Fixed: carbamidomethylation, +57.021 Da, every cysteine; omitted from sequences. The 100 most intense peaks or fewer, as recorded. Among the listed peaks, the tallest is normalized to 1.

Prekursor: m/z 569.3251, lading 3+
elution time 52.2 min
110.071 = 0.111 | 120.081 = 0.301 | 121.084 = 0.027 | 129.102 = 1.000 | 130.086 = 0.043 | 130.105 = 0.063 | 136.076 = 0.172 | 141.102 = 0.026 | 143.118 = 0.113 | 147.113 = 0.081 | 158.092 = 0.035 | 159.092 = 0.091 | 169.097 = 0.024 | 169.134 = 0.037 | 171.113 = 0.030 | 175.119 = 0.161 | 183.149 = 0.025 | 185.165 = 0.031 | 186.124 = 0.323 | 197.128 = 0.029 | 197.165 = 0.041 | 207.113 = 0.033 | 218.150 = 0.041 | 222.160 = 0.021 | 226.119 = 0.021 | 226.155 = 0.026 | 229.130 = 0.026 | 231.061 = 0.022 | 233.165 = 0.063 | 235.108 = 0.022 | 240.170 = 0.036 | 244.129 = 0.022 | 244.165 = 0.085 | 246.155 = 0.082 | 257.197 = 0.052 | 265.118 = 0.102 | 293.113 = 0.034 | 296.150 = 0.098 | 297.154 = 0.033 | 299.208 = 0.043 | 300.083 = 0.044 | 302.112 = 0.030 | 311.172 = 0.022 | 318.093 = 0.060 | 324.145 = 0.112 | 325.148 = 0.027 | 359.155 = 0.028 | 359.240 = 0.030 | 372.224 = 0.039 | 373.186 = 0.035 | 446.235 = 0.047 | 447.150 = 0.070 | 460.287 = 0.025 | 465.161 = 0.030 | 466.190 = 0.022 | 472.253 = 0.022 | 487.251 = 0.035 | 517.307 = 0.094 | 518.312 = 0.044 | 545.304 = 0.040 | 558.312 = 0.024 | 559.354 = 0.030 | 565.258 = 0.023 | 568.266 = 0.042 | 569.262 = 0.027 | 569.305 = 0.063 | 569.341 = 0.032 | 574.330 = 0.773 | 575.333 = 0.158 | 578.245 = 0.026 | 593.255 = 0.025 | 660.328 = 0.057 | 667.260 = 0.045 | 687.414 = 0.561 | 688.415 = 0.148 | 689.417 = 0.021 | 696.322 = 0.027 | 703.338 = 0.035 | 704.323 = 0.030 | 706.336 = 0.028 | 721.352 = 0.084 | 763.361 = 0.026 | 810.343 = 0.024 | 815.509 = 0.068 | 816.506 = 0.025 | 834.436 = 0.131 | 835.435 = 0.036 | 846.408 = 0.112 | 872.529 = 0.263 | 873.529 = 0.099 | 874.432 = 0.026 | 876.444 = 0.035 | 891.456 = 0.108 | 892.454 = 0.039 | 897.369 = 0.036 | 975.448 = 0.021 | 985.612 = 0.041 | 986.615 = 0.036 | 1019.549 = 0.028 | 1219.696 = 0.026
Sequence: KKDDSFLGKLGGTLAR (secure, 99%)
Modified residues: none | Formula: C75H128N22O23 | Precursor mass error: +0.7 ppm | Intensity explained: 70% | Bond coverage: 13 of 15 | From protein: Alpha-parvin (PARVA, Q9NVD7) | Protein positions: 24-39 | Precursor neutral mass: 1704.953 Da | Residues whose order the peaks leave open: S5-F6
Marked peaks:
immonium F	120.081
immonium F 13C	121.084
b2(2+)	129.102
LG-CO internal	143.118
y1-NH3	158.092
LG internal	171.113
y1	175.119
GK internal	186.124
SF-CO internal	207.113
y2-NH3	229.130
DD internal	231.061
SF internal	235.108
b2-NH3	240.170
b4(2+)	244.129
y2	246.155
b2	257.197
LGK internal	299.208
DDS-H2O internal	300.083
DDS internal	318.093
KDD internal	359.155
y3	359.240
b3	372.224
b8(2+)	446.235
y4	460.287
DDSF internal	465.161
b4	487.251
y5	517.307
y5 13C	518.312
b10-NH3(2+)	558.312
y6	574.330
y6 13C	575.333
y7	687.414
y7 13C	688.415
y7 13C2	689.417
b6-H2O	703.338
b6-NH3	704.323
b6	721.352
y8	815.509
y8 13C	816.506
b7	834.436
b7 13C	835.435
y9	872.529
y9 13C	873.529
b8-NH3	874.432
b8	891.456
b8 13C	892.454
y10	985.612
y10 13C	986.615
b9	1019.549

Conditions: Material from Homo sapiens was analysed. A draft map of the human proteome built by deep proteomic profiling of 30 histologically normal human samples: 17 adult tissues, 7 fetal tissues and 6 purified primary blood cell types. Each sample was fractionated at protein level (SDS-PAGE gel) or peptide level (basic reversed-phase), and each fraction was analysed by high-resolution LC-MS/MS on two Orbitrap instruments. Conditions of this sample: clinical group: histologically normal; time: adult; material: rectum; extract: basic reversed-phase peptide fractionation; method: basic reversed-phase fractionation, LTQ Orbitrap Elite; fraction: 23. Cleaved with trypsin. Acquired with HCD fragmentation.